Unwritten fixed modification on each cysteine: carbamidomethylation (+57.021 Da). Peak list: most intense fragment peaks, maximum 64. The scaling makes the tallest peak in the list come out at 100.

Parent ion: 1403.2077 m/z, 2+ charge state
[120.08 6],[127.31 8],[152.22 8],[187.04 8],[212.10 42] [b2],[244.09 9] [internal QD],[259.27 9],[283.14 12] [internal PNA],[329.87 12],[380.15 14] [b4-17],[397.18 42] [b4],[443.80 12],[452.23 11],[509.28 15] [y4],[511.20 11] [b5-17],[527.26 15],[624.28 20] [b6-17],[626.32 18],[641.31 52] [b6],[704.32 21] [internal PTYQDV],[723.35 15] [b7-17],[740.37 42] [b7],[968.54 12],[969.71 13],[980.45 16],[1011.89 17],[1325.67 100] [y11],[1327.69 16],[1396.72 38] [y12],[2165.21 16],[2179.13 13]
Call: NPNAMLVNLEEALAPTYQDVLYQAK
Conf.: highly likely, 90%
Molecular formula: C125H197N31O40S | Error: -1.7 ppm | Explained intensity: 67% | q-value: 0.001 | Observed mass: 2804.401 Da

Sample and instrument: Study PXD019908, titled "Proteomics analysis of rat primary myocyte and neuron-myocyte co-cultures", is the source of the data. Sample origin: Rattus norvegicus. Proteins were proteolysed with trypsin. The instrument in this experiment was Q Exactive.